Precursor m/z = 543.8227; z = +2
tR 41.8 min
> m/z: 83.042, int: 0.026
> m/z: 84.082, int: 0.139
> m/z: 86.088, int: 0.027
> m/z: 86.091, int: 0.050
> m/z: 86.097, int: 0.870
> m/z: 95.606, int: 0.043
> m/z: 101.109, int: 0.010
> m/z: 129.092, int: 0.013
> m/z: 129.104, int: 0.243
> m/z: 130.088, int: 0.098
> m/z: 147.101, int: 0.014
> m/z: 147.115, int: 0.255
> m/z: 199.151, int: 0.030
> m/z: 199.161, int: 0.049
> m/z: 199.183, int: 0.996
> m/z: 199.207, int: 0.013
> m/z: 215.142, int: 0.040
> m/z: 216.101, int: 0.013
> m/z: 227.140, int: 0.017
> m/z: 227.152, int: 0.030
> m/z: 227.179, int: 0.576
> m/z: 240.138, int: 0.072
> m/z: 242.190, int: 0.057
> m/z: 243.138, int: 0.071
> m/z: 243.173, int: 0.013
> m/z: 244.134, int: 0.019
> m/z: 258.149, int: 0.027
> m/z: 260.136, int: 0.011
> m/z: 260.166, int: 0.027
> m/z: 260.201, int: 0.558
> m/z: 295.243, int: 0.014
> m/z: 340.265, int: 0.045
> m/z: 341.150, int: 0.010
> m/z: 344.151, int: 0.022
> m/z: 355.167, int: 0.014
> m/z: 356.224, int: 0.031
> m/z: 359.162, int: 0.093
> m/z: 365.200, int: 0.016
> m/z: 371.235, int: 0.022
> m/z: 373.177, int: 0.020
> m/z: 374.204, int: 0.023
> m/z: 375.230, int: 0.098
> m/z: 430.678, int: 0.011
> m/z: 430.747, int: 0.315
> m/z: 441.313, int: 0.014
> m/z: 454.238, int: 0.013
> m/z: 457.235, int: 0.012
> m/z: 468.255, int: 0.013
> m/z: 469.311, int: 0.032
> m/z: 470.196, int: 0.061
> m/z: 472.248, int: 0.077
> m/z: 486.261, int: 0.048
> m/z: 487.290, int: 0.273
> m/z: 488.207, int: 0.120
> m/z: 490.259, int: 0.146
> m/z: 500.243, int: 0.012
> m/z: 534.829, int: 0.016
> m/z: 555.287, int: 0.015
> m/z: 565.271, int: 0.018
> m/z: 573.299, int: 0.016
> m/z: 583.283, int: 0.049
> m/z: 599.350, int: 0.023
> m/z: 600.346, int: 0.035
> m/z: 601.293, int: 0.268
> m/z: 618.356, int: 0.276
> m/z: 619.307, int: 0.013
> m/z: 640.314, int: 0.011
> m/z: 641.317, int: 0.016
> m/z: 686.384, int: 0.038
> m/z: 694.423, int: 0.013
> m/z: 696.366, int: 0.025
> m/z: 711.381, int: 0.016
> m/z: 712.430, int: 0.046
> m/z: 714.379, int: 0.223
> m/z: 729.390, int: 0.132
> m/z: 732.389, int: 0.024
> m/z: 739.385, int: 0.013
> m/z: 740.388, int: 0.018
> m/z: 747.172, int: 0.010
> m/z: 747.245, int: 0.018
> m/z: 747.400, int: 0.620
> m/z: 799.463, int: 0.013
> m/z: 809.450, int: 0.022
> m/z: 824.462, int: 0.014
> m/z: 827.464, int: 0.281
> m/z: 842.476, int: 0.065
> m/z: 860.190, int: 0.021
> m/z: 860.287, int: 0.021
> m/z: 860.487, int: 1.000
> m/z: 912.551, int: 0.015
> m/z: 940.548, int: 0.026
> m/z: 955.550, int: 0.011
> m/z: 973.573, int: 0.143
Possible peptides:
#1 LLIEKDDLK (0.99)
Modified residues: none
Chemical formula: C49H87N11O16
Precursor mass error: -2.2 ppm
Backbone bonds with an ion: 8 of 8
Order not shown by the fragments: none
Fragment ions: 147.115 y1+, 260.201 y2+, 375.230 y3+, 490.259 y4+, 618.356 y5+, 747.400 y6+, 374.204 y6++, 860.487 y7+, 430.747 y7++, 973.573 y8+, 487.290 y8++, 227.179 b2+, 340.265 b3+, 469.311 b4+, 712.430 b6+, 827.464 b7+, 940.548 b8+, 129.104 y1-H2O+, 130.088 y1-NH3+, 242.190 y2-H2O+, 243.173 y2-NH3+, 472.248 y4-H2O+, 600.346 y5-H2O+, 729.390 y6-H2O+, 365.200 y6-H2O++, 842.476 y7-H2O+, 694.423 b6-H2O+, 809.450 b7-H2O+, 199.183 a2+, 441.313 a4+, 912.551 a8+, 534.829 parent-H2O++, 215.142 IE-CO internal, 240.138 EK-H2O internal, 243.138 IE internal, 244.134 KD internal, 258.149 EK internal, 344.151 DDL internal, 355.167 EKD-H2O internal, 356.224 LIE internal, 359.162 KDD internal, 371.235 IEK internal, 373.177 EKD internal, 486.261 IEKD internal, 488.207 EKDD internal, 84.082 imm. K-NH3, 86.097 imm. L/I, 101.109 imm. K

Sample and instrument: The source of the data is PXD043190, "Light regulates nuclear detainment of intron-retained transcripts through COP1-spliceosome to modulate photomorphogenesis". In terms of species, the sample is from Arabidopsis thaliana. Sample conditions: genotype: DCS2 overexpression (YFP tag); treatment: immunoprecipitation bait DCS2 (YFP tag). The protein sample was treated with trypsin for digestion. Acquisition: HCD on Orbitrap Fusion.